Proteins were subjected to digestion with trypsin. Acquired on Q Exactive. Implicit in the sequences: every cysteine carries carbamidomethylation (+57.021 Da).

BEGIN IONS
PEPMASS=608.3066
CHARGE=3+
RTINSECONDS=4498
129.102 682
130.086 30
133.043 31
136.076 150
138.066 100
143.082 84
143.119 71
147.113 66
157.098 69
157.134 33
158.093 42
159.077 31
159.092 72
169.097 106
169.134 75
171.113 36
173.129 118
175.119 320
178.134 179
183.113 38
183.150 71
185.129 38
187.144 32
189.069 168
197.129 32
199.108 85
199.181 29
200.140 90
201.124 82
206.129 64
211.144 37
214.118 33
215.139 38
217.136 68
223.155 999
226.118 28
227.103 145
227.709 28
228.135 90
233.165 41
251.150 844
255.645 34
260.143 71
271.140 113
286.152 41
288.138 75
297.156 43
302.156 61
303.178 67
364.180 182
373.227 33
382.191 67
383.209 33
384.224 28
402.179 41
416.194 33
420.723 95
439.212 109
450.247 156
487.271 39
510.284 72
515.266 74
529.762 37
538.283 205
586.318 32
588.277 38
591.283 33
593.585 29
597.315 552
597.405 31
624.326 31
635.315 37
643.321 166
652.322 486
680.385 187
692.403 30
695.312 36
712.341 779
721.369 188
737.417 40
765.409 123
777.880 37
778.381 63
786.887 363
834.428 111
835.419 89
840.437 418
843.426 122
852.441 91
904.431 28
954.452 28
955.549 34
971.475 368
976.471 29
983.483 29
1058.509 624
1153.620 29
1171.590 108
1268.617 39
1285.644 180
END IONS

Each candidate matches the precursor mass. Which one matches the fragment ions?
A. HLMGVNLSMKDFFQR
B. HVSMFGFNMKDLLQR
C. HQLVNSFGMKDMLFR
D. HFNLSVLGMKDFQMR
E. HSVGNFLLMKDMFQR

A

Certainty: 0.99
Fragment assignments: a2 223.155; b2 251.150; y5 712.341; internal GV-CO 129.102; y8 1058.509; y4 597.315; b6 652.322; y6 840.437; y7 971.475; y13++ 786.887; y1 175.119; b5 538.283; y12++ 721.369; b3-H2O 364.180; y10 1285.644; internal MG 189.069; y10++ 643.321; y3 450.247; b7 765.409; y14++ 843.426; internal LS-CO 173.129; internal GVN 271.140; b8-H2O 834.428; b4 439.212; y9 1171.590; y6++ 420.723; b8 852.441; internal NL-CO 200.140; internal NL 228.135; b8-NH3 835.419; internal LS 201.124; internal MGV 288.138; a5 510.284; internal MK 260.143; internal GV 157.098; b3 382.191; y2 303.178; y13-NH3++ 778.381; internal LMG 302.156; y1-NH3 158.093; y2-NH3 286.152; internal MGVN 402.179; a7 737.417; y10-NH3 1268.617; internal LS-H2O 183.113; y8++ 529.762; y13-H2O++ 777.880; y5-NH3 695.312; b7++ 383.209; internal VN 214.118; a6 624.326; b9 983.483; y7-NH3 954.452; internal GVNL 384.224